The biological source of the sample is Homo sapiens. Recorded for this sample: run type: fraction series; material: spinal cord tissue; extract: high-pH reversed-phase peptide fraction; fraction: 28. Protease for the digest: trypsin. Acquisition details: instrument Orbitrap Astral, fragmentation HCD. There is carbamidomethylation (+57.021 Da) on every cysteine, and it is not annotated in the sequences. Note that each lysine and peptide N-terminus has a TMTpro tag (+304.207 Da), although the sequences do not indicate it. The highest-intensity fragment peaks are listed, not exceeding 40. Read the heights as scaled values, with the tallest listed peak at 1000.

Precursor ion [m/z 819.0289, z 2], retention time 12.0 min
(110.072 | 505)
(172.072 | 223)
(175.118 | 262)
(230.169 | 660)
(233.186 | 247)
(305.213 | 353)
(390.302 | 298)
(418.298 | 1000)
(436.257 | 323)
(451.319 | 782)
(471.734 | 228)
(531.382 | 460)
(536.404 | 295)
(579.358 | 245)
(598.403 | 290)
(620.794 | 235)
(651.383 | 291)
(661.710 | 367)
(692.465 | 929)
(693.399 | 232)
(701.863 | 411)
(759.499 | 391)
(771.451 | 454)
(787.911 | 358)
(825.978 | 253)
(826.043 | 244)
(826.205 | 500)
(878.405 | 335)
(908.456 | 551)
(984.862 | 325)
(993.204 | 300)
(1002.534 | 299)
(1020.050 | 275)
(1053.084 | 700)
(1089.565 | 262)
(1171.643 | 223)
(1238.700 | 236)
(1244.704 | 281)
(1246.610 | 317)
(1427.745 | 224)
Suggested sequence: ILLDSVQLK (99%)
PTMs: only the fixed ones
Molecular formula: C63[13C]14H135N13[15N]4O20
Calculated mass: 1636.0420 Da
Precursor error: +0.7 ppm
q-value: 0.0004
From protein: 1-phosphatidylinositol 3-phosphate 5-kinase (PIKFYVE, Q9Y2I7)
Residues: 348-356
Taxon: Homo sapiens
Interpreted peaks: [(451.319, "y1"), (692.465, "y3"), (418.298, "b1"), (531.382, "b2"), (759.499, "b4"), (390.302, "a1"), (305.213, "tag ion")]